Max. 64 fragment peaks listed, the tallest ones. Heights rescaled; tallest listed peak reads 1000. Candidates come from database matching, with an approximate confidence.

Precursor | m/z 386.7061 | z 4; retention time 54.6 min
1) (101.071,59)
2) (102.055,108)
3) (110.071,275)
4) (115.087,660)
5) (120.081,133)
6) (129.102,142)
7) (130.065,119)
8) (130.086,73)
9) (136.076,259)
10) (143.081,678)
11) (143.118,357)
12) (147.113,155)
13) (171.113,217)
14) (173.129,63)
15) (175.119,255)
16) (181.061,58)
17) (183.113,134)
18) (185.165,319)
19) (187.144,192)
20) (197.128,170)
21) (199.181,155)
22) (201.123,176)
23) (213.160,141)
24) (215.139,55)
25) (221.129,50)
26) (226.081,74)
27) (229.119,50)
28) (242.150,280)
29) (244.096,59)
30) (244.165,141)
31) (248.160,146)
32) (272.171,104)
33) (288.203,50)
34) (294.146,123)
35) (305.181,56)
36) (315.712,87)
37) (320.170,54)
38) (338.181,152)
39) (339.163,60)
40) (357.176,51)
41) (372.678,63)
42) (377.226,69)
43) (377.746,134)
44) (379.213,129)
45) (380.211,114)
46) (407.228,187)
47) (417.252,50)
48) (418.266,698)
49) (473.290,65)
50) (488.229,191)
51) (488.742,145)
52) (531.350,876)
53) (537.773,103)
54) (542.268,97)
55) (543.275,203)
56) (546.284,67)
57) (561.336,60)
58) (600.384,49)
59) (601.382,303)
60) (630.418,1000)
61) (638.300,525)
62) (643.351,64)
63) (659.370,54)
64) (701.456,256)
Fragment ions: 175.119 -> y1 +R; 638.300 -> y5; 537.773 -> y9++; 244.096 -> b2 +EN; 357.176 -> b3 +L; 226.081 -> b2-H2O; 339.163 -> b3-H2O; 102.055 -> a1; 110.071 -> imm H
Hits:
  ENLIVSLHPHNDR (prob. 0.90)
Modifications: none
Monoisotopic mass: 1542.7903 Da
Error: +3.2 ppm
Bond coverage: 5 of 12
Precursor neutral mass: 1542.795 Da
Stretches of unproven order: E1-N2, V5-H8, P9-D12

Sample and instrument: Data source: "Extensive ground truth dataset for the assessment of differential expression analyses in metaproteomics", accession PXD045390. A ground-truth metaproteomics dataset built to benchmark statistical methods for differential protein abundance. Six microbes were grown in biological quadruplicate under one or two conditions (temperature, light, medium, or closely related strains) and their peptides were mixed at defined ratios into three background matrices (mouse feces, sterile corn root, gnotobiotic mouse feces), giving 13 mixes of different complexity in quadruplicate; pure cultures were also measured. Protein digestion was performed with trypsin. Peptides were fragmented with HCD and the spectra were recorded on Orbitrap Exploris 480.